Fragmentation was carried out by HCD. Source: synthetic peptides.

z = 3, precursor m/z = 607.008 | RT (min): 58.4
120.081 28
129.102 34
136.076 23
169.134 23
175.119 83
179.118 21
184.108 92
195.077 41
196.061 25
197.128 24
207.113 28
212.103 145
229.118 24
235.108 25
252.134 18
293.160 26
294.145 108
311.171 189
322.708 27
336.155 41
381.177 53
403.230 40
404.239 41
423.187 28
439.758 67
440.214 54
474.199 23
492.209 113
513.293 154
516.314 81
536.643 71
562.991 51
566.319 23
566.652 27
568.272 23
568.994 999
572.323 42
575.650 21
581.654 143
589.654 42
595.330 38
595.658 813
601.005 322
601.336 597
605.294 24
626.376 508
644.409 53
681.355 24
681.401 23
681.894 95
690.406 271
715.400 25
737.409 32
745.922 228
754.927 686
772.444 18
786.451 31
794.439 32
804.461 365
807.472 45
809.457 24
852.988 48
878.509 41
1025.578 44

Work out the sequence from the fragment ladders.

Neutral mass 1818.002 Da (precursor m/z 607.008, 3+).

In the y series, reading runs from the C-terminus and begins at water plus a proton (19.018):
y1 175.119: +156.101 = R
y3 403.230: +228.111 = a gap consistent with D + L/I, or E + V, or M + P
y4 516.314: +113.084 = L/I
y5 644.409: +128.095 = K
y6 807.472: +163.063 = Y
y7 878.509: +71.037 = A
y8 1025.578: +147.069 = F
Going from the last y ion to the whole peptide (MH+): 793.43 = residues not identified by this step

b series, N-terminal residue first, counted from a proton (1.007):
b2 212.103: +211.096 = a gap consistent with N + P
b3 311.171: +99.068 = V
b4 440.214: +129.043 = E
b5 568.272: +128.058 = Q
b6 681.355: +113.083 = L/I
b7 794.439: +113.084 = L/I

So far the sequence reads (211.096 Da)VEQLLFAYKL(228.111 Da)R, with masses in place of the unread parts. I and L are not distinguished.

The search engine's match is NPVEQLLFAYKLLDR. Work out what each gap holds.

211.096: NP, 211.096 by calculation
228.111: LD, 228.111 by calculation
The whole peptide comes to 1818.004 Da, against 1818.002 measured.

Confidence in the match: firm
Fragment annotation:
568.994 y14³⁺
754.927 y12²⁺
601.336 precursor-NH3³⁺
626.376 y10²⁺
804.461 y13²⁺
601.005 precursor-H2O³⁺
690.406 y11²⁺
745.922 y12-H2O²⁺
311.171 b3
513.293 y8²⁺
212.103 b2
294.145 b3-NH3
681.894 y11-NH3²⁺
184.108 a2
175.119 y1
516.314 y4
536.643 y13³⁺
439.758 y7²⁺
440.214 b4
644.409 y5
852.988 y14²⁺
807.472 y6
1025.578 y8
404.239 y6²⁺
195.077 b2-NH3
878.509 y7
403.230 y3
794.439 b7
423.187 b4-NH3
120.081 immonium F
207.113 int. AY-CO
322.708 y5²⁺
293.160 b3-H2O
235.108 int. AY
681.355 b6
197.128 int. PV
229.118 int. VE
136.076 immonium Y
681.401 y11-H2O²⁺
169.134 int. PV-CO
568.272 b5